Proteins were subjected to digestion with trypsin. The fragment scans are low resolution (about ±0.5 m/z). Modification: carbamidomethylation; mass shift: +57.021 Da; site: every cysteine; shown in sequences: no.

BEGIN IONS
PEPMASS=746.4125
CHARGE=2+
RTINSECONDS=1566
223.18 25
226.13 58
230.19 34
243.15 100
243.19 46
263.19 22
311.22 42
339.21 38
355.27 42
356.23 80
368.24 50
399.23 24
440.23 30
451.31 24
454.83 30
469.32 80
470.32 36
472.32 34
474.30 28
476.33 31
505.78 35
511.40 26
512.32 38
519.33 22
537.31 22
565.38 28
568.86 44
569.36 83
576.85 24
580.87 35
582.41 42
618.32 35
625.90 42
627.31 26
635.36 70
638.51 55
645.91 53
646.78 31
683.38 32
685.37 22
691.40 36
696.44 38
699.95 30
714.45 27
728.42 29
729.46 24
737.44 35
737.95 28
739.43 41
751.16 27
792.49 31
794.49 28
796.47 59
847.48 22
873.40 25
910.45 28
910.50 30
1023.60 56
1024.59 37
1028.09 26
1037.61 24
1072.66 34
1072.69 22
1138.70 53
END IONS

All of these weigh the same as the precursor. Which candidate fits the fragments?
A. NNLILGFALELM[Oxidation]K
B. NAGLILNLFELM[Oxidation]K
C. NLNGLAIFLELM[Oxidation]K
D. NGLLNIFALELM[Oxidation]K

Answer B: NAGLILNLFELM[Oxidation]K. Number of matched b and y ions: 3 for A, 11 for B, 5 for C and 1 for D.

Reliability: 99%
Annotation:
ion	m/z
b3-17	226.13
b3	243.15
b4-17	339.21
b4	356.23
b5-18	451.31
b5	469.32
y8(2+)	512.32
y4-17	519.33
b6-17	565.38
y9(2+)	568.86
b6	582.41
y5	683.38
b7	696.44
p-18(2+)	737.44
y6	796.47
y7	910.50
y8	1023.60
y8 M+1	1024.59